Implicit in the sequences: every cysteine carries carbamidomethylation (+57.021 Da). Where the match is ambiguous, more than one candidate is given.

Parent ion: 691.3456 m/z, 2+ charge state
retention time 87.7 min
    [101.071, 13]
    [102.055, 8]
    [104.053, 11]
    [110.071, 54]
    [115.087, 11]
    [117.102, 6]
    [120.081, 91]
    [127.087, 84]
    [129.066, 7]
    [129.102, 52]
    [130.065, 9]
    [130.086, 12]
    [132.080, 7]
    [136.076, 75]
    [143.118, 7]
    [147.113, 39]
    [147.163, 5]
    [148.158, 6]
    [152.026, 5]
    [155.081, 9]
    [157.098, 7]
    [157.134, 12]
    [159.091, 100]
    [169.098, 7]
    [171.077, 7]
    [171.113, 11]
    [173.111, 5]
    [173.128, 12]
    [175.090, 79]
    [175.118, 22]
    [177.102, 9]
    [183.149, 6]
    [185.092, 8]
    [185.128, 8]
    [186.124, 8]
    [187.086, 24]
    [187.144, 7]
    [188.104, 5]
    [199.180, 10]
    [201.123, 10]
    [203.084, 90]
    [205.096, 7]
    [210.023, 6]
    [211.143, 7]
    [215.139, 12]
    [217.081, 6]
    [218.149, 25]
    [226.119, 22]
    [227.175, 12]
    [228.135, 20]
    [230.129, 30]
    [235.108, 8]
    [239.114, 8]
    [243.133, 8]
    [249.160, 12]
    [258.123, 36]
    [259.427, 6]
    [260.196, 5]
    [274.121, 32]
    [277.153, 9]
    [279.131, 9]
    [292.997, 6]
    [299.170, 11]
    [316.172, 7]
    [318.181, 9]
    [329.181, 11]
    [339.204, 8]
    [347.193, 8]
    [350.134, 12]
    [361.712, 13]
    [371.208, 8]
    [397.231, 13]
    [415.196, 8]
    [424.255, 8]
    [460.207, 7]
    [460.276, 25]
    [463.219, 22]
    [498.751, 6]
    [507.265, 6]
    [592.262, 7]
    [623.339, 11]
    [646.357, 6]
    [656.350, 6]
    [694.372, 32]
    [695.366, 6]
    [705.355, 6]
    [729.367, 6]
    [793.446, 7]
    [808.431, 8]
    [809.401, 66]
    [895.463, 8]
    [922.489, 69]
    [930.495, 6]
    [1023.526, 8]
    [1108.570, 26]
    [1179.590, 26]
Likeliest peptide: AMAWLDAYLEAK
Match probability: 99%
Next best: none found
Formula: C64H96N14O18S; Theoretical neutral mass: 1380.6748 Da; Share of listed intensity explained: 57%; Cleavages seen: 10 of 11; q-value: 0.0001; Neutral mass: 1380.677 Da
Fragment matches:
immonium E 102.055
immonium M 104.053
y1-H2O 129.102
y1-NH3 130.086
immonium Y 136.076
y1 147.113
immonium W 159.091
a2 175.090
y2-NH3 201.123
b2 203.084
int. LE-CO 215.139
y2 218.149
int. AW-CO 230.129
int. AY 235.108
int. LE 243.133
int. YL-CO 249.160
int. AW 258.123
b3 274.121
int. YL 277.153
y3-H2O 329.181
y3 347.193
int. DAY 350.134
int. AWL 371.208
int. WLD 415.196
b4 460.207
y4 460.276
int. LDAY 463.219
y5 623.339
y6 694.372
y7 809.401
y8 922.489
y9 1108.570
y10 1179.590

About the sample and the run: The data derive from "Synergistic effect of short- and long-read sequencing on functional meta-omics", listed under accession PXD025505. Proteins co-extracted from frozen feces (Qiagen AllPrep, APP buffer precipitation); 1 µg run into one SDS gel band, in-gel reduction, alkylation and trypsin digestion; nanoLC-MS/MS with a 120 min gradient on a Q Exactive HF, data-dependent top-10. Digestion was done with trypsin. The instrument used was Q Exactive HF.